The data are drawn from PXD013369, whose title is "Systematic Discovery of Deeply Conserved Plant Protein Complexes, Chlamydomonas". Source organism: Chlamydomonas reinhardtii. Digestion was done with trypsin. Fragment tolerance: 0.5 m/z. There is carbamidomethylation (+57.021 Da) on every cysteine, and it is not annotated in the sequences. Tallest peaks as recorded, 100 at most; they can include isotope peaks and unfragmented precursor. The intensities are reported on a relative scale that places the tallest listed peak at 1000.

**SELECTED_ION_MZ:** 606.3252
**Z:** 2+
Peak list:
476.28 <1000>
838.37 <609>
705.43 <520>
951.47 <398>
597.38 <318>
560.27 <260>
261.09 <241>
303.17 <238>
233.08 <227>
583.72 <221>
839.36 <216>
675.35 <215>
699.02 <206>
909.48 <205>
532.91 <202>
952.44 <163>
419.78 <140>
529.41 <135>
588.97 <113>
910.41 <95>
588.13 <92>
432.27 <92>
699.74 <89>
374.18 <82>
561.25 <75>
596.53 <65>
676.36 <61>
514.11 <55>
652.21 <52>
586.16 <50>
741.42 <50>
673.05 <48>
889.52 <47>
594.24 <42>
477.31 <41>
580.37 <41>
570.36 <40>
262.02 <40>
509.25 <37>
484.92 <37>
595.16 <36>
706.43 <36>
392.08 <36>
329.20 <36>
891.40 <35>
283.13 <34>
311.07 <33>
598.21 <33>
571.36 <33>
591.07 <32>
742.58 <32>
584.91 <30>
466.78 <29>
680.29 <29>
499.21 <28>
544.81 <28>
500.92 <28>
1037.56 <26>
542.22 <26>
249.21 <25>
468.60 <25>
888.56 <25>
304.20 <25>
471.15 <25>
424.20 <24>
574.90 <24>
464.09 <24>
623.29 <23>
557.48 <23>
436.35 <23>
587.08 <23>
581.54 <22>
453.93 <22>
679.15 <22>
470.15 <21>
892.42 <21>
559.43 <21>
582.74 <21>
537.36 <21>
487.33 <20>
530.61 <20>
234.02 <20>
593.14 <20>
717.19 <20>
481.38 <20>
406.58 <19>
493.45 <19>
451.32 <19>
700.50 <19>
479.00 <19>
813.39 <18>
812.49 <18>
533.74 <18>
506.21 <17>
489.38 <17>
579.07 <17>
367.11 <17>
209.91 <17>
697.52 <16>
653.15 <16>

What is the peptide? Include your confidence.
- FLIYDKEQR (prob. 99%)

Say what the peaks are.
- 303.17: y2
- 432.27: y3
- 560.27: y4
- 675.35: y5
- 838.37: y6
- 419.78: y6++
- 951.47: y7
- 476.28: y7++
- 532.91: y8++
- 261.09: b2
- 374.18: b3
- 537.36: b4
- 909.48: b7
- 1037.56: b8
- 542.22: y4-H2O
- 891.40: b7-H2O
- 233.08: a2
- 509.25: a4
- 597.38: p-H2O++
- 561.25: y4 iso1
- 676.36: y5 iso1
- 839.36: y6 iso1
- 910.41: b7 iso1
- 952.44: y7 iso1

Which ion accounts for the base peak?
The signal at m/z 476.28 corresponds to y7++, namely the last 7 residues (IYDKEQR), charge 2+.

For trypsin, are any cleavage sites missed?
1; cleavage was missed after K6.

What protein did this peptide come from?
Mitochondrial glycoprotein (CHLRE_10g447100v5, A0A2K3DAY3), residues 229 to 237.